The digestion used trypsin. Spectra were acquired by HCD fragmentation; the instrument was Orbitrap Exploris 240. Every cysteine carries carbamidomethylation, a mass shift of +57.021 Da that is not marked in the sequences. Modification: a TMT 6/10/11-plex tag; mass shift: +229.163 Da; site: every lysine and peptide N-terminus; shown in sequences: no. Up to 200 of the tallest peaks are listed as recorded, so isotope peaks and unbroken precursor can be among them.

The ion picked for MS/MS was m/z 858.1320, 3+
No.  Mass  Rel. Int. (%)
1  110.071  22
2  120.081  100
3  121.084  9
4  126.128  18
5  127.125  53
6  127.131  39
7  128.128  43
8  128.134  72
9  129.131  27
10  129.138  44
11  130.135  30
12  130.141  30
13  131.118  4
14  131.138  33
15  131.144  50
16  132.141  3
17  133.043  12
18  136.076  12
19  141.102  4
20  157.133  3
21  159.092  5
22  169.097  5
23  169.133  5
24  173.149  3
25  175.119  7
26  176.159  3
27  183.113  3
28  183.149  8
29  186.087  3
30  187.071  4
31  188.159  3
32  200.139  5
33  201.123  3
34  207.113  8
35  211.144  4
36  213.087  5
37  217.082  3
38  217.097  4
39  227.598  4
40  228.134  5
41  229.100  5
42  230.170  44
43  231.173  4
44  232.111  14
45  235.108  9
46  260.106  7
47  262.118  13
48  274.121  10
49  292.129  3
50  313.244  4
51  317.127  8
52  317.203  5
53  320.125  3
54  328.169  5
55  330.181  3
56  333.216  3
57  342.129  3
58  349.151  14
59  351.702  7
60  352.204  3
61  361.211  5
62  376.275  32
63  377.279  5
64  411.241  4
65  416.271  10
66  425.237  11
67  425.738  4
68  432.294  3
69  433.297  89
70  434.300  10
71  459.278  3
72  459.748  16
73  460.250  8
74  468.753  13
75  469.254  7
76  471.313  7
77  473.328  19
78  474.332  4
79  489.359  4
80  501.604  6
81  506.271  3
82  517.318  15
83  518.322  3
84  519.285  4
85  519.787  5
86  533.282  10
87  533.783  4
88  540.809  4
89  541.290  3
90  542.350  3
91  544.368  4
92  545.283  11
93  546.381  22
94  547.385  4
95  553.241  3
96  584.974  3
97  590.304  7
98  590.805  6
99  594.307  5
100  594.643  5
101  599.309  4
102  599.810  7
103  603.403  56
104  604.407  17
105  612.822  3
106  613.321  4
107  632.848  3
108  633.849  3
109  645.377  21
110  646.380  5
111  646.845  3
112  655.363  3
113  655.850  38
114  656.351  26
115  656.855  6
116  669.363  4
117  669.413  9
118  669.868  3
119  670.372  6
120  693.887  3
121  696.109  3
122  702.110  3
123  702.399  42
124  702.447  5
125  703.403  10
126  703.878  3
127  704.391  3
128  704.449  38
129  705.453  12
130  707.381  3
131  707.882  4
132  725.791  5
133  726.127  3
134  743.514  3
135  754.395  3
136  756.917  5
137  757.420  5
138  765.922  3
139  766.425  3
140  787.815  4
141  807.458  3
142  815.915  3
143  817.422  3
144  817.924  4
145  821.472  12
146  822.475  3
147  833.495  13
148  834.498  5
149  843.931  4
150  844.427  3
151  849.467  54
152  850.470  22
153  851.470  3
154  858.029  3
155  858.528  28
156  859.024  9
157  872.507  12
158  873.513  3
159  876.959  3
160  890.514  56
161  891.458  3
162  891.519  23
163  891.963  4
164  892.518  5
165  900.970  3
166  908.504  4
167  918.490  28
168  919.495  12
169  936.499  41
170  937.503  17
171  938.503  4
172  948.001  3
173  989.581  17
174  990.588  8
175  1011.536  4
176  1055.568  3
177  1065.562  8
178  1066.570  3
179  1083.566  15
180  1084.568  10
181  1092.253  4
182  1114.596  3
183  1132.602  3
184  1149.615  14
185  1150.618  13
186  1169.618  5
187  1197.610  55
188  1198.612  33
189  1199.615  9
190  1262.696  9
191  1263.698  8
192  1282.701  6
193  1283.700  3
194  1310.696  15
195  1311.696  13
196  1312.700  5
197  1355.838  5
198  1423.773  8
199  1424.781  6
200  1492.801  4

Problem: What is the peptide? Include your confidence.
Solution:
- SVTQGFSFNILCVGETGIGK, 99%

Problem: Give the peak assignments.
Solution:
120.08	immonium F
121.08	immonium F+i
126.13	reporter
127.13	reporter
127.13	reporter
128.13	reporter
128.13	reporter
129.13	reporter
129.14	reporter
130.14	reporter
130.14	reporter
131.14	reporter
131.14	reporter
132.14	reporter+i
133.04	immonium C(cam)
183.11	internal VT-H2O
186.09	internal QG
187.07	internal GE
200.14	internal NI-CO
201.12	internal VT
207.11	internal FS-CO
217.10	internal FS-H2O
228.13	internal NI
230.17	cleaved tag
231.17	cleaved tag+i
232.11	internal CV-CO
235.11	internal FS
260.11	internal CV
262.12	internal FN
274.12	internal LC
292.13	internal GFS
317.13	internal CVG
317.20	b1
349.15	internal SFN
376.28	y1
377.28	y1+i
416.27	b2
433.30	y2
434.30	y2+i
517.32	b3
518.32	b3+i
546.38	y3
547.39	y3+i
603.40	y4
604.41	y4+i
645.38	b4
646.38	b4+i
702.40	b5
703.40	b5+i
704.45	y5
705.45	y5+i
821.47	a6
822.48	a6+i
833.50	y6
834.50	y6+i
849.47	b6
850.47	b6+i
851.47	b6+2i
872.51	y7-H2O
873.51	y7-H2O+i
890.51	y7
891.52	y7+i
892.52	y7+2i
908.50	a7
918.49	b7-H2O
919.50	b7-H2O+i
936.50	b7
937.50	b7+i
938.50	b7+2i
989.58	y8
990.59	y8+i
1055.57	a8
1065.56	b8-H2O
1066.57	b8-H2O+i
1083.57	b8
1084.57	b8+i
1149.62	y9
1150.62	y9+i
1169.62	a9
1197.61	b9
1198.61	b9+i
1199.62	b9+2i
1262.70	y10
1263.70	y10+i
1282.70	a10
1283.70	a10+i
1310.70	b10
1311.70	b10+i
1312.70	b10+2i
1423.77	b11
1424.78	b11+i

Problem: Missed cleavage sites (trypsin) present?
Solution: No, none.

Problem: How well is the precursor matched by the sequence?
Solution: m/z calculated: 858.1330. Resulting error: -1.2 ppm.